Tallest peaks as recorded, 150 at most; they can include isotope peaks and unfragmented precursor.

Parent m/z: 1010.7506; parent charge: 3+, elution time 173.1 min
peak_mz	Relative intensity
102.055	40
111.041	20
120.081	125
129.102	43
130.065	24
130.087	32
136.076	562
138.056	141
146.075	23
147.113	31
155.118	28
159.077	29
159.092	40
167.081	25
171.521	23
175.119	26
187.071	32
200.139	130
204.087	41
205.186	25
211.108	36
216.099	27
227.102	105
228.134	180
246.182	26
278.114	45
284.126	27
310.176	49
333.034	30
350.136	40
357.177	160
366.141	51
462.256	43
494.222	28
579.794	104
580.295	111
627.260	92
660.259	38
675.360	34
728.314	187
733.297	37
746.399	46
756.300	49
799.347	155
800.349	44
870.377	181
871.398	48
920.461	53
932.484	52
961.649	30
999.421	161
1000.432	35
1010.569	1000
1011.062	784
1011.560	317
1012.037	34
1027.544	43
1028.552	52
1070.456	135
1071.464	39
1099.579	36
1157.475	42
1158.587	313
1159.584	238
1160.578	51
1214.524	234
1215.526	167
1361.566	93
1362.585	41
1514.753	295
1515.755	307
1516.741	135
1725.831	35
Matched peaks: 147.113 is y_1+ +K | 310.176 is y_2+ +Y | 627.260 is y_5+ +SDD | 728.314 is y_6+ +T | 799.347 is y_7+ +A | 870.377 is y_8+ +A | 999.421 is y_9+ +E | 1070.456 is y_10+ +A | 1157.475 is y_11+ +S | 1214.524 is y_12+ +G | 1361.566 is y_13+ +F | 187.071 is b_2+ +AD | 350.136 is b_3+ +Y | 129.102 is y_1-H2O+ | 130.087 is y_1-NH3+ | 159.077 is a_2+ | 216.099 is int. NT | 227.102 is int. PE | 278.114 is int. NY | 284.126 is int. PEG | 102.055 is imm. E | 120.081 is imm. F | 136.076 is imm. Y | 159.092 is imm. W | 800.349 is y_7+ 13C | 1000.432 is y_9+ 13C | 1071.464 is y_10+ 13C | 1215.526 is y_12+ 13C
Possible peptides:
1) ADYPEGDGN[Deamidated]WANYNTFGSAEAATSDDYK: speculative, 30%
2) ADYPEGDGNWAN[Deamidated]YNTFGSAEAATSDDYK: speculative, 30%
3) ADYPEGDGNWANYN[Deamidated]TFGSAEAATSDDYK: speculative, 25%
4) ADYPEGDGNWANYNTFGSAEAATSDDYK selected as M+1: speculative, 5%
Protein match: Intelectin-2 (ITLN2, Q8WWU7) | Protein positions: 120-147 | Protein's organism: Homo sapiens | Observed mass: 3029.230 Da

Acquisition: Source species: Homo sapiens. For digestion, trypsin was used. Fragmented using HCD.